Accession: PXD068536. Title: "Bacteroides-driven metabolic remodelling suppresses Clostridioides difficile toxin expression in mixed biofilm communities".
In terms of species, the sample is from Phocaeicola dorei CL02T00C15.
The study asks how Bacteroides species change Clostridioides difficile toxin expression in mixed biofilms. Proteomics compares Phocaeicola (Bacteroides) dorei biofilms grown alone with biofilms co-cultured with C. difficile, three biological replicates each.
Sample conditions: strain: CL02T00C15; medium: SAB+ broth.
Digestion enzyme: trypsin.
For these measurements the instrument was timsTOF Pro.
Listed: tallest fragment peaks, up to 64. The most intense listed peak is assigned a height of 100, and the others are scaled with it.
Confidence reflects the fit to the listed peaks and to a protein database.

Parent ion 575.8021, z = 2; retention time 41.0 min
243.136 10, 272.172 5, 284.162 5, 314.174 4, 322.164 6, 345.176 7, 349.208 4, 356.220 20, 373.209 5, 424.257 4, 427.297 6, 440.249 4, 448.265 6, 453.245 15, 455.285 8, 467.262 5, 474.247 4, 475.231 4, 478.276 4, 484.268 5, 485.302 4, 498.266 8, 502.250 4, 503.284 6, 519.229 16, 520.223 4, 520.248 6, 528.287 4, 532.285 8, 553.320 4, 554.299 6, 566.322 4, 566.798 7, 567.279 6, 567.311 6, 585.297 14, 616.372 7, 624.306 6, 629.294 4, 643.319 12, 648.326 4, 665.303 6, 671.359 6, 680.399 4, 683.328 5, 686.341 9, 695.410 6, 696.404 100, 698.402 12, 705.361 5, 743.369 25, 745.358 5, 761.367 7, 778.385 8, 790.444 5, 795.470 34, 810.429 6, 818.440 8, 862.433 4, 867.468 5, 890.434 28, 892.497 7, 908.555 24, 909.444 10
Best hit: LFFGTSPEPR
Posterior probability: 99%
PTMs: none
Chemical formula: C54H79N13O15
Calculated mass: 1149.5819 Da
Matched intensity: 16%
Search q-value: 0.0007
Stretches of unproven order: L1-F2, P7-E8, P9-R10
Peak labels: y2 at 272.172; y4 at 498.266; precursor-NH3++ at 567.279; y5 at 585.297; y6 at 686.341; y7 at 743.369; y8 at 890.434